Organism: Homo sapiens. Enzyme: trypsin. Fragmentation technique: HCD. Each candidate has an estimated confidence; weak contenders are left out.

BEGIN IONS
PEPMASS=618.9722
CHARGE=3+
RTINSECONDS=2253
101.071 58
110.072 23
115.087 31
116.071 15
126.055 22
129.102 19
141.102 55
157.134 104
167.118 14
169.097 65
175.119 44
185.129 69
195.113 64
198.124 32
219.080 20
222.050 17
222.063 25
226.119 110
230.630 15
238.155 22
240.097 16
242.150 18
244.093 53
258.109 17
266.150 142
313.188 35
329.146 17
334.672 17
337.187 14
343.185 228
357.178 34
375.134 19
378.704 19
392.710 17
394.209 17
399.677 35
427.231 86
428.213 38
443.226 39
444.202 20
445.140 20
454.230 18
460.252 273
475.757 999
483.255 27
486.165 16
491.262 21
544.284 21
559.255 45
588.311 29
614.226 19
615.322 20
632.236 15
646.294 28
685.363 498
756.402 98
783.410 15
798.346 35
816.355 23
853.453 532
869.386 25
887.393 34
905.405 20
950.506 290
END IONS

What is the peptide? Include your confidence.
ALQDMSSTAPPAPQPSTR
Assignment confidence: 0.99

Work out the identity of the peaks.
{"175.12": "y1", "460.25": "y4", "230.63": "y4++", "588.31": "y5", "685.36": "y6", "343.19": "y6++", "756.40": "y7", "378.70": "y7++", "853.45": "y8", "427.23": "y8++", "950.51": "y9", "475.76": "y9++", "185.13": "b2", "313.19": "b3", "428.21": "b4", "559.26": "b5", "905.41": "b9", "443.23": "y4-NH3", "334.67": "y6-NH3++", "167.12": "b2-H2O", "816.36": "b8-H2O", "887.39": "b9-H2O", "157.13": "a2", "141.10": "int(AP-CO)", "169.10": "int(AP)", "195.11": "int(PP)", "198.12": "int(PQ-CO)", "219.08": "int(MS)", "226.12": "int(PQ)", "242.15": "int(LQ)", "244.09": "int(QD)", "266.15": "int(APP)", "337.19": "int(APPA)", "357.18": "int(LQD)", "375.13": "int(QDM)", "394.21": "int(PAPQ)", "491.26": "int(PPAPQ)", "101.07": "imm. Q"}

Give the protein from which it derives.
Phosphatidylinositol 3,4,5-trisphosphate 5-phosphatase 2 (INPPL1, O15357), residues 285 to 302.

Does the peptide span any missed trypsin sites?
There are none.